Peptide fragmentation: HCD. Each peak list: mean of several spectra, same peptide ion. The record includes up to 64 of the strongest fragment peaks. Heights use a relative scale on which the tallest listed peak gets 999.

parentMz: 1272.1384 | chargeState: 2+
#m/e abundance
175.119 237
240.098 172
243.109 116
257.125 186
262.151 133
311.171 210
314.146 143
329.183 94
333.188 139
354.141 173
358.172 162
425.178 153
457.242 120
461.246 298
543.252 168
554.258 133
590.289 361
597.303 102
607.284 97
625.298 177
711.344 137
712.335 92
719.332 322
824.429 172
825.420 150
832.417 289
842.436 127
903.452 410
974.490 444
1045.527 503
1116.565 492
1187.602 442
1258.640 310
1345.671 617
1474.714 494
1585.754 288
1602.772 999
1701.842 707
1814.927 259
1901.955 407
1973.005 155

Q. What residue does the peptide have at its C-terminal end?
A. R, arginine.

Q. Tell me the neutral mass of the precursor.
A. Multiplying (m/z − 1.00728) by 2 gives a neutral mass of 2542.262 Da.

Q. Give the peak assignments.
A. 175.119 y1 +R, 262.151 y2 +S, 333.188 y3 +A, 461.246 y4 +Q, 590.289 y5 +E, 719.332 y6 +E, 832.417 y7 +L, 903.452 y8 +A, 974.490 y9 +A, 1045.527 y10 +A, 1116.565 y11 +A, 1187.602 y12 +A, 1258.640 y13 +A, 1345.671 y14 +S, 1474.714 y15 +E, 1602.772 y16 +Q, 1701.842 y17 +V, 1814.927 y18 +L, 1901.955 y19 +S, 1973.005 y20 +A, 329.183 b3 +VTQ, 457.242 b4 +Q, 842.436 b8, 1585.754 y16-NH3, 311.171 b3-H2O, 554.258 b5-NH3, 625.298 b6-NH3, 711.344 b7-H2O, 824.429 b8-H2O, 243.109 internal QN, 257.125 internal QQ, 314.146 internal QNA, 358.172 internal TQQ, 825.420 b8-H2O isotope

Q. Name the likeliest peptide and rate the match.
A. VTQQNASLVQESAAAAAALEEQASR - confident

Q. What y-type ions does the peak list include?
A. y1, y2, y3, y4, y5, y6, y7, y8, y9, y10, y11, y12, y13, y14, y15, y16, y17, y18, y19 and y20.

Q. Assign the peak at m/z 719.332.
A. m/z 719.332 is assigned as y6, that is, the last 6 residues (EEQASR), charge 1+.